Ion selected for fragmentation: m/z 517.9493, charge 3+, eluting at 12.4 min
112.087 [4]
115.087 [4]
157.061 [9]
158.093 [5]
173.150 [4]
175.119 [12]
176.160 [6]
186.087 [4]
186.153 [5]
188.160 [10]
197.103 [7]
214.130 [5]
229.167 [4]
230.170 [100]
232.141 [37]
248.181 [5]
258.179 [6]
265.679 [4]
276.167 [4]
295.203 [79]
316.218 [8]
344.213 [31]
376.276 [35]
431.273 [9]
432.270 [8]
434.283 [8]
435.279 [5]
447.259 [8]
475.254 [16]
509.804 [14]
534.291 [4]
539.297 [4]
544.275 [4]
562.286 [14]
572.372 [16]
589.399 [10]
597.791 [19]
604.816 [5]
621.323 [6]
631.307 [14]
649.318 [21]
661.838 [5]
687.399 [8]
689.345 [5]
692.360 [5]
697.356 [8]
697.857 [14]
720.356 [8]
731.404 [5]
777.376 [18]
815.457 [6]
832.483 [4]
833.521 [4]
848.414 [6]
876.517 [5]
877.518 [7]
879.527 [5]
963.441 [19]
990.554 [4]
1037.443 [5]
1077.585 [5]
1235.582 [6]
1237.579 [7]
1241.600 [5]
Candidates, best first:
1. (+229.16)-NMSSAGADGRK(+229.16): firm, 99%
PTMs: a TMT 6/10/11-plex tag on the N-terminus and a TMT 6/10/11-plex tag on K11
Monoisotopic mass: 1550.8241 Da
Precursor mass error: +1.3 ppm
Intensity explained: 64%
Taxon: Homo sapiens
Annotated peaks: cleaved tag = 230.170, y3(2+) = 295.203, y1 = 376.276, b1 = 344.213, b4 = 649.318, b8 = 963.441, b6 = 777.376, y3-NH3 = 572.372, b2 = 475.254, b3 = 562.286, b4-H2O = 631.307, y3 = 589.399, y4-NH3 = 687.399, a1 = 316.218, a2 = 447.259, b5 = 720.356, y2-NH3(2+) = 258.179, y6-NH3 = 815.457, a4 = 621.323, b7 = 848.414, y10(2+) = 604.816, int(GR) = 214.130, y9 = 1077.585, a5 = 692.360, imm R-NH3 = 112.087, y8 = 990.554, y9(2+) = 539.297, b3-H2O = 544.275, y6 = 832.483, a3 = 534.291

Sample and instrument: Sampled organism(s): Homo sapiens. Recorded for this sample: run type: fraction series; material: cells; fraction: 5. The digesting enzyme was trypsin. Precursors were fragmented using HCD; instrument: Q Exactive HF.